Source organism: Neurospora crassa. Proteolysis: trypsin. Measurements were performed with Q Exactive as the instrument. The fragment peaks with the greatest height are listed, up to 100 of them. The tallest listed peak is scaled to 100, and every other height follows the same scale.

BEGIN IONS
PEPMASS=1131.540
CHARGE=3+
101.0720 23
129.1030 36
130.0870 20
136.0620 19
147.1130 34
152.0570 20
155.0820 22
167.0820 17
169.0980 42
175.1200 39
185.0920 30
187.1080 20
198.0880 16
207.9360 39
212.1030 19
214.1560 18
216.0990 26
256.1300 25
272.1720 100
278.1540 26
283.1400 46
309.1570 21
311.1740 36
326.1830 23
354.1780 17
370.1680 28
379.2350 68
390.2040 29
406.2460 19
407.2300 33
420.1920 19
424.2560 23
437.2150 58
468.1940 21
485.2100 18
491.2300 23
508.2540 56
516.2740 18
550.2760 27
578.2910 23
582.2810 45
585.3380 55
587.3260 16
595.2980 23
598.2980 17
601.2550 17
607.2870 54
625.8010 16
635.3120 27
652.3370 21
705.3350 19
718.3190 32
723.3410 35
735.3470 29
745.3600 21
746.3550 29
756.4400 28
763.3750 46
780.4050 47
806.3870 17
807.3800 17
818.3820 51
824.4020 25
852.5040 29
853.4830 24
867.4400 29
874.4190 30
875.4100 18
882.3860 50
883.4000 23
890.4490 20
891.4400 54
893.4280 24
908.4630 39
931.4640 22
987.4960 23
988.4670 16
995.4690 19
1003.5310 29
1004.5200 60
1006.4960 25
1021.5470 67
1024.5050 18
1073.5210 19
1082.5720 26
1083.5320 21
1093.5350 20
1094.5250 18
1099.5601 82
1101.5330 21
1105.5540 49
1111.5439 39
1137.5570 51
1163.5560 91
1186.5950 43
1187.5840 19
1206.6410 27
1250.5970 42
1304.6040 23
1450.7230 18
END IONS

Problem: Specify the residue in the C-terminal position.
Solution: K, that is, lysine.

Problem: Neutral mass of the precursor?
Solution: 3391.598 Da, from (m/z − 1.00728) × 3.

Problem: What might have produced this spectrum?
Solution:
1) QLS[Phospho]IGNGQQIPGPGQASQTSLSPAIM[Oxidation]QGGSQMK [98%]

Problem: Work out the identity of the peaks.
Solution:
ion	m/z
a1	101.07
y1-H2O	129.10
y1-NH3	130.09
y1	147.11
internal GPG	212.10
a2	214.16
internal SPA	256.13
y2	278.15
internal PGQ	283.14
internal PGPG	309.16
b3-H3PO4	311.17
internal PGQA	354.18
b4-H3PO4	424.26
internal PGPGQ	437.22
internal PGPGQA	508.25
y5	550.28
y11^2	582.28
y6	607.29
y12^2	625.80
b7-H3PO4	652.34
y7-NH3	718.32
y7	735.35
b8-H3PO4	780.41
y8-CH4SO	818.38
y17-NH3^2	875.41
y8	882.39
b9-H3PO4	908.46
y9-CH4SO	931.46
y9	995.47
b10-H3PO4	1021.55
y11-CH4SO	1099.56
y23-CH4SO^2	1105.55
y23^2	1137.56
y11	1163.56
y12-CH4SO	1186.60
y12	1250.60
y14	1450.72